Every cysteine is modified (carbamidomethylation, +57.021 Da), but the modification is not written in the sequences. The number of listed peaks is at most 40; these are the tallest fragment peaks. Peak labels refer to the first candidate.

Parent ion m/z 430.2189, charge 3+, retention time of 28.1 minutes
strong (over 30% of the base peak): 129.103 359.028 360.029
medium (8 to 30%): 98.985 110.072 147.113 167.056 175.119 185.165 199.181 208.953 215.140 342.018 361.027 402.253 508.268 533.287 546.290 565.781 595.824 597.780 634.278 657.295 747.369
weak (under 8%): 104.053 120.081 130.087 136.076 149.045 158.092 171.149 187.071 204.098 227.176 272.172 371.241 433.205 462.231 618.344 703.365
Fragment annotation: y1+ 175.119; y3+ 402.253; y4+ 533.287; b7+ 657.295; y1-NH3+ 158.092; Imm-M 104.053
Putative peptide: DRPSSGGVMQVR
Confidence: good, 90%
Molecular formula: C51H89N19O18S
Theoretical neutral mass: 1287.6354 Da
Precursor mass error: -0.4 ppm
Matched intensity: 15%
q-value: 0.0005
Source protein: DUF1995 domain-containing protein (Esi_0006_0071, D8LQF1)
Protein's organism: Ectocarpus siliculosus

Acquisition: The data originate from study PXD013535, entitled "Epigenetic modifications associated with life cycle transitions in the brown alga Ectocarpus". Sample: Ectocarpus siliculosus. The sample: strain: Ec32; material: histones from isolated nuclei; extract: acid-extracted histones, SDS-PAGE gel band, protease digest. Proteolytic enzyme: trypsin. Data were collected with HCD fragmentation on Q Exactive HF-X.